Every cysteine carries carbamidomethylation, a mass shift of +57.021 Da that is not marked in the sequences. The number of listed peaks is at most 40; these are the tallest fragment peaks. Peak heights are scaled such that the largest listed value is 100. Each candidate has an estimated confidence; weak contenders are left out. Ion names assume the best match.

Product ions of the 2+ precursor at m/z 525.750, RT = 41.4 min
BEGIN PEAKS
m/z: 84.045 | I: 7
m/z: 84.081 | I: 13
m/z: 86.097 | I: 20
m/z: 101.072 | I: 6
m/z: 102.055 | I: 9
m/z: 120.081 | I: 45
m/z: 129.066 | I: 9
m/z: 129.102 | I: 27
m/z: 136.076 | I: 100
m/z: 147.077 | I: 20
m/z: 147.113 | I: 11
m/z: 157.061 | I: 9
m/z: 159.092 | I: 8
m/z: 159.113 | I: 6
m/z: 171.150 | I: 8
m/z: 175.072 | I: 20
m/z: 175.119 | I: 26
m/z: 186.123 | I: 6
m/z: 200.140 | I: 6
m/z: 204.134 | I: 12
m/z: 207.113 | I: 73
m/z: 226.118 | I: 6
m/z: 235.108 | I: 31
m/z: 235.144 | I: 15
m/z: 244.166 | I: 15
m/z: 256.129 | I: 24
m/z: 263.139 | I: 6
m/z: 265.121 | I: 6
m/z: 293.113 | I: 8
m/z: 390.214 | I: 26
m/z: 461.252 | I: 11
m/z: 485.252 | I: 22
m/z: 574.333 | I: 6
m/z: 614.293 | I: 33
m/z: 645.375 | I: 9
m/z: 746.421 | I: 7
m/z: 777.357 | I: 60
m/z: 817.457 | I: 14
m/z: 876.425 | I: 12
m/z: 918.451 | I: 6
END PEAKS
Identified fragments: 175.119 (y1), 485.252 (y3), 614.293 (y4), 777.357 (y5), 876.425 (y6), 175.072 (b2), 157.061 (b2-H2O), 256.129 (b3-H2O), 147.077 (a2), 235.144 (internal VY-CO), 263.139 (internal VY), 265.121 (internal YE-CO), 293.113 (internal YE), 84.045 (imm. E-H2O), 102.055 (imm. E), 120.081 (imm. F), 136.076 (imm. Y)
Peptide candidates: {"SSVYEYFR": "firm"}
Modified residues: none; Intensity explained: 56%; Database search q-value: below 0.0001; Protein match: TetR/AcrR family transcriptional regulator (OGH68_26610, A0ABY6II35); Taxon: Streptomyces peucetius; Stretches of unproven order: Y6-F7

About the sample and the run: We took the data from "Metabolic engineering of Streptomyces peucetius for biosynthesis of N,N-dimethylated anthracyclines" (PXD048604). organism=Streptomyces peucetius subsp. caesius. enzyme=trypsin. These are HCD spectra acquired on Q Exactive HF.